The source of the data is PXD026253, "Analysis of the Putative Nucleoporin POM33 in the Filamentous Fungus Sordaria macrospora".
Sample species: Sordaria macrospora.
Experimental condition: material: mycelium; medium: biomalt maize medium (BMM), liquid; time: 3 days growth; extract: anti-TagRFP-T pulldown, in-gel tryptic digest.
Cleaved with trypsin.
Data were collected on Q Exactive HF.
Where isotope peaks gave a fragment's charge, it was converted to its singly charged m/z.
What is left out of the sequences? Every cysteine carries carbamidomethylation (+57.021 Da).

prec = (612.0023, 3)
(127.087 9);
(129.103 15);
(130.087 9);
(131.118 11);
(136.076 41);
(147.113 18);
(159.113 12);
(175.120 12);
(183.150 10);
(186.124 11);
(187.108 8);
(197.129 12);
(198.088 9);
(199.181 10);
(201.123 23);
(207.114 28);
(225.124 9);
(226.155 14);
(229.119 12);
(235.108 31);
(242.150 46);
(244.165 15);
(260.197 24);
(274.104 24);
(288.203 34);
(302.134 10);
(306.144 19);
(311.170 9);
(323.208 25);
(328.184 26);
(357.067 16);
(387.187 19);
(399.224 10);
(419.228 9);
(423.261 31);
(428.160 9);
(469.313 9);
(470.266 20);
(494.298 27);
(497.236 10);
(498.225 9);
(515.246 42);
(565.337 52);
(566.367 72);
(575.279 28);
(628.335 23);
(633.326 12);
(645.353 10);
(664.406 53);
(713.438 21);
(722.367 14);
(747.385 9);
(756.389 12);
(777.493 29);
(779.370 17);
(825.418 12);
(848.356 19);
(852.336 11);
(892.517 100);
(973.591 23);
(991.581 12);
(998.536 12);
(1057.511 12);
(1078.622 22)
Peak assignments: [(892.517, "y8"), (664.406, "y6"), (565.337, "y5"), (242.150, "b2"), (515.246, "b5"), (136.076, "imm. Y"), (235.108, "int AY"), (423.261, "y3"), (777.493, "y7"), (207.114, "int AY-CO"), (494.298, "y4"), (274.104, "int SGE"), (260.197, "y2"), (201.123, "int DL-CO"), (628.335, "b6"), (1078.622, "y10"), (387.187, "int SGEL"), (306.144, "int AAY"), (147.113, "y1"), (129.103, "y1-H2O"), (159.113, "int SV-CO"), (1057.511, "b10"), (991.581, "y9"), (229.119, "int DL"), (825.418, "b8-H2O"), (756.389, "b7"), (399.224, "int DLVA"), (302.134, "int SVD"), (497.236, "b5-H2O"), (311.170, "b3-H2O"), (498.225, "b5-NH3"), (130.087, "y1-NH3"), (225.124, "b2-NH3"), (419.228, "int AAYL"), (187.108, "int SV")]
Best hit: LQSGELQSVDLVAAYLK (confident, 99%)
Modifications: none
Calculated monoisotopic mass: 1832.9884 Da
Error: -1.8 ppm
Matched intensity: 62%
Backbone bonds with an ion: 13 of 16
Species: Sordaria macrospora
Measured neutral mass: 1832.985 Da